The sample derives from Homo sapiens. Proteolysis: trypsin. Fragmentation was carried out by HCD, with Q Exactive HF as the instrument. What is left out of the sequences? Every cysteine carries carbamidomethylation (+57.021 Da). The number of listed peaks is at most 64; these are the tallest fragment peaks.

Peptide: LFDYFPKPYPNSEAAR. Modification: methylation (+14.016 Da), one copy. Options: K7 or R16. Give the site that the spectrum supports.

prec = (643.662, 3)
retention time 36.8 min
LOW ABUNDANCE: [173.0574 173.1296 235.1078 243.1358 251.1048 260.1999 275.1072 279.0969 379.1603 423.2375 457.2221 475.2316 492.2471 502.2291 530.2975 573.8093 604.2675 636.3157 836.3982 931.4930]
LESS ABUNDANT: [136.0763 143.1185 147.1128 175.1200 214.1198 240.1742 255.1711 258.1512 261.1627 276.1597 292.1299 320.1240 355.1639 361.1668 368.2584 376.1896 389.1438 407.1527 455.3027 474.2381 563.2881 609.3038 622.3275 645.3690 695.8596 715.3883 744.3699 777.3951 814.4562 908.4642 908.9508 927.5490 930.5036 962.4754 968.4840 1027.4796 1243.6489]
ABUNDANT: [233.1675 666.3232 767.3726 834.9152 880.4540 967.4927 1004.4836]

Result: site K7, LFDYFPK(me)PYPNSEAAR. Judged by y1 at 175.1200, y7 at 744.3699 and y9 at 1004.4836, the fit is to K7 and not to R16.

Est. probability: 0.90
Annotation: y9 1004.4836, a2 233.1675, y14^2+ 834.9152, y11^2+ 622.3275, y1 175.1200, imm(Y) 136.0763, y13^2+ 777.3951, b7-17 908.4642, y12^2+ 695.8596, y7 744.3699, b2 261.1627, y11 1243.6489, b3 376.1896, y10^2+ 573.8093